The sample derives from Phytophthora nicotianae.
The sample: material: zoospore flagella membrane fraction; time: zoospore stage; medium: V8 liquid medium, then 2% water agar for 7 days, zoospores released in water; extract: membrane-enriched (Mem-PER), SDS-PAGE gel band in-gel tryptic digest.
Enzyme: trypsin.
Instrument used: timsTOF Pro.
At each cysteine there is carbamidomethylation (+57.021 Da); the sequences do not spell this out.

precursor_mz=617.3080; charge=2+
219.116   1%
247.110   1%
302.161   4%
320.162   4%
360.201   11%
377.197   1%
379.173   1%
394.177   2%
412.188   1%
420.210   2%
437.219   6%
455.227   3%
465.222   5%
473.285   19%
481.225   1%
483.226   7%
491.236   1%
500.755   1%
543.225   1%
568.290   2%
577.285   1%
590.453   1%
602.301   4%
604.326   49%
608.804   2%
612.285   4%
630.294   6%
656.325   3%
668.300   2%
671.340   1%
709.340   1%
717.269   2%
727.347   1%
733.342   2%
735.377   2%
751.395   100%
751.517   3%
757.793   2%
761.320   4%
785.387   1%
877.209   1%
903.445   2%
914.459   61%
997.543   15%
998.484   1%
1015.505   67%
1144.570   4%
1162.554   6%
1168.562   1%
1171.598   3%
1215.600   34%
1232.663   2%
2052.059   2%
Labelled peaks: [(360.20, "y4"), (473.29, "y5"), (604.33, "y6"), (751.40, "y7"), (914.46, "y8"), (1015.51, "y9"), (219.12, "b2"), (320.16, "b3"), (483.23, "b4"), (630.29, "b5"), (998.48, "y9-NH3"), (1144.57, "y10-H2O"), (612.29, "b5-H2O"), (602.30, "a5"), (394.18, "int FTY-H2O"), (412.19, "int FTY")]
Peptide call: AFTYFMLGGAR
Chance of being right: 99%
Mods: none
Calculated mass: 1232.6012 Da
Backbone bonds with an ion: 6 of 10
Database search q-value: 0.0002